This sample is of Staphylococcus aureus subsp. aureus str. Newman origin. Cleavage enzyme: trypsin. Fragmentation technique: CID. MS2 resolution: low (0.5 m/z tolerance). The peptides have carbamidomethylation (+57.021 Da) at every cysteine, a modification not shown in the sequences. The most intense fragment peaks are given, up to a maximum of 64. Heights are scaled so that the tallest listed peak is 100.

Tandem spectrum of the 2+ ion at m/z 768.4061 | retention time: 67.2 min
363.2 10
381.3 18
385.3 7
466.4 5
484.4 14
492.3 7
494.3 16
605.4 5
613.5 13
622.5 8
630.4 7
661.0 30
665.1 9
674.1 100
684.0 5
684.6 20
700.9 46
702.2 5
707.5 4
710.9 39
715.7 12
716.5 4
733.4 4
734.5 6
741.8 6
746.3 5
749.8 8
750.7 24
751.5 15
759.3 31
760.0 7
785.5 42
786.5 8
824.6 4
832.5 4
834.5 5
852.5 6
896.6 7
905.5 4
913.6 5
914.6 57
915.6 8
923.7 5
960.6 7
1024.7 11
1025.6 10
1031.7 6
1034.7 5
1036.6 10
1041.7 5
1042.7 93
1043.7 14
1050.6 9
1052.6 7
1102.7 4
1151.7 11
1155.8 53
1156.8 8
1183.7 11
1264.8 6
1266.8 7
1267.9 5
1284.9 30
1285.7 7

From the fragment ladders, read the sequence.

The neutral mass calculated from the precursor m/z 768.4061 and charge 2+ is 1534.798 Da.

y series | from C-terminus | start H2O + H+ (19.018):
y 385.3: +366.3 = an unassigned stretch
y 484.4: +99.1 = V
y 613.5: +129.1 = E
y 684.6: +71.1 = A
y 785.5: +100.9 = T
y 914.6: +129.1 = E
y 1042.7: +128.1 = K/Q
y 1155.8: +113.1 = L/I
y 1284.9: +129.1 = E
Final y -> MH+: 250.9 = a gap (could be H + N, in either order)

b ions, from the N-terminus, starting at a proton (1.007):
b 381.3: +380.3 = an unassigned stretch
b 494.3: +113.0 = L/I
b 622.5: +128.2 = K/Q
b 751.5: +129.0 = E
b 852.5: +101.0 = T
b 1052.6: +200.1 = a gap (could be A + E, or L/I + S, or T + V, in either order)
b 1151.7: +99.1 = V
b 1264.8: +113.1 = L/I
The last b ion falls 253.0 short of MH+ minus water, which corresponds to a gap (could be P + R, in either order)

Together the steps give [250.9 Da]EL(K/Q)ETAEVL[253.0 Da], with each open stretch written as its mass. L stands for leucine or isoleucine, which have the same mass.

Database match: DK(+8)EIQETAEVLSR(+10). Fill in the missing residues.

250.9 Da is DK(+8), whose residues add up to 251.136.
253.0 Da is SR(+10), whose residues add up to 253.141.
Its calculated mass is 1534.796 Da, and the precursor gives 1534.798.

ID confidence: 99%
Assignments:
y9	1042.7
y8	914.6
y10	1155.8
y7	785.5
y12^2	710.9
parent-H2O^2	759.3
y11	1284.9
y6	684.6
b3	381.3
b4	494.3
b6	751.5
y4	484.4
y9 isotope	1043.7
y5	613.5
y9-H2O or a9	1024.7
b10	1151.7
b3-H2O	363.2
b5	622.5
y8 isotope	915.6
y10 isotope	1156.8
y7 isotope	786.5
y11 isotope	1285.7
y8-H2O	896.6
b9	1052.6
y3	385.3
y11-H2O	1266.8
b6-NH3	734.5
b7	852.5
b11	1264.8
b9-H2O	1034.7
b7-H2O	834.5
b5-NH3	605.4
b8-H2O	905.5
a7	824.6